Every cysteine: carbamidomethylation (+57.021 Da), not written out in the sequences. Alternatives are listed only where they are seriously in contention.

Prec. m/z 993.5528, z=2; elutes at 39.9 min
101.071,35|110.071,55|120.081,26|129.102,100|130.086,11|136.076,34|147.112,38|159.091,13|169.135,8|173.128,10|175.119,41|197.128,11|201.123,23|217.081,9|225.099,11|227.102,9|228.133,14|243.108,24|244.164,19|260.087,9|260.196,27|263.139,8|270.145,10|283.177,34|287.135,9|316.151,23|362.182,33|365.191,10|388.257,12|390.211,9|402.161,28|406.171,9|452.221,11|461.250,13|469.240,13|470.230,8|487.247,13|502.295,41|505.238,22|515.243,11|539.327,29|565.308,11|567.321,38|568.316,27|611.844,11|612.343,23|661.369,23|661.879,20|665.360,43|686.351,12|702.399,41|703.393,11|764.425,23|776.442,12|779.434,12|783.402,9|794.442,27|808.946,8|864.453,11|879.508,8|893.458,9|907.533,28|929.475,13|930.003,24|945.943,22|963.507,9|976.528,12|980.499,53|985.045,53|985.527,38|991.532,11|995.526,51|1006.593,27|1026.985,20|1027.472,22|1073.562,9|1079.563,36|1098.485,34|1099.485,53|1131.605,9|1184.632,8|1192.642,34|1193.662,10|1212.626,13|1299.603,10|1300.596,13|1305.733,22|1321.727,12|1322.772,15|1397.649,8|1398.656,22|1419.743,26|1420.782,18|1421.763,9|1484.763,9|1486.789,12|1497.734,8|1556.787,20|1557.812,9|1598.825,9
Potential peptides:
- KTLSHNLLVSEVYNQLK - 0.99
Modified residues: none
Formula: C89H148N24O27
Calculated monoisotopic mass: 1985.0946 Da
Matched intensity: 44%
Bond coverage: 12 of 16
Protein: Cullin-4B (CUL4B, Q13620)
Location: 862-878
Species: Homo sapiens
Order not shown by the fragments: K1-H5
Peak labels: imm Q at 101.071 | imm H at 110.071 | y(1)-H2O at 129.102 | y(1)-NH3 at 130.086 | imm Y at 136.076 | y(1) at 147.112 | y(2) at 260.196 | VSE internal at 316.151 | HNL internal at 365.191 | y(3) at 388.257 | YNQ internal at 406.171 | LSHN internal at 452.221 | y(4) at 502.295 | VYNQ internal at 505.238 | a(5) at 539.327 | b(5) at 567.321 | b(11)(2+) at 611.844 | b(12)(2+) at 661.369 | y(5) at 665.360 | y(6) at 764.425 | b(7)-H2O at 776.442 | b(7) at 794.442 | y(7) at 893.458 | b(8) at 907.533 | y(8) at 980.499 | precursor-NH3(2+) at 985.045 | b(9) at 1006.593 | y(9) at 1079.563 | y(10) at 1192.642 | y(11) at 1305.733 | b(12) at 1321.727 | b(14) at 1598.825

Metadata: The sample originates from Homo sapiens. Experimental condition: run type: fraction series; strain: HCCLM3; material: cells; health: hepatocellular carcinoma; method: Q Exactive, data-dependent LC-MS/MS. The experiment used HCD for fragmentation.